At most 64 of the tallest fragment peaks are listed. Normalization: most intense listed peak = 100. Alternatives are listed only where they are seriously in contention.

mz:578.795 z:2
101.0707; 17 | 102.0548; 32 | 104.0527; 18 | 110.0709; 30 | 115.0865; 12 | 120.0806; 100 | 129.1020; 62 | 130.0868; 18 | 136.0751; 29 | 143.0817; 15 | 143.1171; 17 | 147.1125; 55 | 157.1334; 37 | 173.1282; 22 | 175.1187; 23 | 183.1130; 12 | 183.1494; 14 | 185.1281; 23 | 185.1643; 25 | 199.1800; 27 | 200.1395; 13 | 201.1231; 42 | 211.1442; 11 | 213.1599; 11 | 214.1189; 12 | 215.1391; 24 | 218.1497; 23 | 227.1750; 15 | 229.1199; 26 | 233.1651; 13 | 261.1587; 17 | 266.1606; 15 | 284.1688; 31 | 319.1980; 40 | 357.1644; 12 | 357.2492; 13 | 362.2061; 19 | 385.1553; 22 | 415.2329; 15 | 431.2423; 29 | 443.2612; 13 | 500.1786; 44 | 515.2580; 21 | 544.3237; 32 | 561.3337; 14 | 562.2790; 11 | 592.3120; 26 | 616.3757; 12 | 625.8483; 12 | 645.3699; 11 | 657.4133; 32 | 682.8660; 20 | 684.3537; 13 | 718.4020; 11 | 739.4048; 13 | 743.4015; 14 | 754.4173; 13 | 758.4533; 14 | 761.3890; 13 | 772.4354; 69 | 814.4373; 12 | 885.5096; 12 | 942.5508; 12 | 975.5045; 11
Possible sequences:
- C[+39.9949]GALDLLFHK, probability 70%
- another sequence or form, probability 30%
Observed mass: 1155.575 Da
Peaks accounted for: 110.0709 -> immonium H | 120.0806 -> immonium F | 129.1020 -> y1-H2O | 130.0868 -> y1-NH3 | 147.1125 -> y1 | 266.1606 -> y2-H2O | 284.1688 -> y2 | 385.1553 -> b4 | 431.2423 -> y3 | 443.2612 -> y7²⁺ | 500.1786 -> b5 | 544.3237 -> y4 | 657.4133 -> y5 | 754.4173 -> y6-H2O | 772.4354 -> y6 | 885.5096 -> y7

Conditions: Proteins were cut into peptides with trypsin. The spectra come from Orbitrap Exploris 480, and fragmentation was by HCD.